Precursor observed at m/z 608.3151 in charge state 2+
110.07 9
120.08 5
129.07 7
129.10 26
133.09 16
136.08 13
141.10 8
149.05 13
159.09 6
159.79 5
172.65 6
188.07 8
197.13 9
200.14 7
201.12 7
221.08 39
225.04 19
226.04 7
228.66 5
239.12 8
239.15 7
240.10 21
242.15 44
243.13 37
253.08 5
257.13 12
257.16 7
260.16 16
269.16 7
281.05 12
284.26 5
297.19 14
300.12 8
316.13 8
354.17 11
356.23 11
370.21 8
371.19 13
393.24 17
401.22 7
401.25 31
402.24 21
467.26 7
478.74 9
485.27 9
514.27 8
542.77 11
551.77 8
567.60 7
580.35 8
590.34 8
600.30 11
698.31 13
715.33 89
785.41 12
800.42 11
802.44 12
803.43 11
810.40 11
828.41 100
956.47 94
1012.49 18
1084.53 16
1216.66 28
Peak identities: y2 = 260.16, b2 = 257.16, b3 = 356.23, b4 = 485.27, b5 = 600.30, b6 = 715.33, b7 = 828.41, b8 = 956.47, b8++ = 478.74, b9 = 1084.53, b9++ = 542.77, y2-H2O = 242.15, y2-NH3 = 243.13, y3-H2O = 370.21, y3-NH3 = 371.19, b2-H2O = 239.15, b4-H2O = 467.26, b7-H2O = 810.40, a7 = 800.42, QQ internal = 257.13
Sequence: KQVEDDIQQL [confident, 99%]
Modified residues: none
Precursor error: +1.1 ppm
Intensity explained: 50%
Bonds covered: 8 of 9
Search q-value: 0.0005
Organism: Homo sapiens

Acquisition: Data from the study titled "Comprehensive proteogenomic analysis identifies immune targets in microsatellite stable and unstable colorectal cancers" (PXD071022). The material is from Homo sapiens. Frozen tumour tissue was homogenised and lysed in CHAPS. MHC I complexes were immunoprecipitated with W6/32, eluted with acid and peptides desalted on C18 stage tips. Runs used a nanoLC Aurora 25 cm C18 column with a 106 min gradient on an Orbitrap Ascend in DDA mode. Recorded for this sample: material: primary tumor tissue (colon); clinical group: mucinous adenocarcinoma; extract: HLA class I peptides (W6/32 immunoprecipitation). Protease: none. Instrument = Orbitrap Ascend.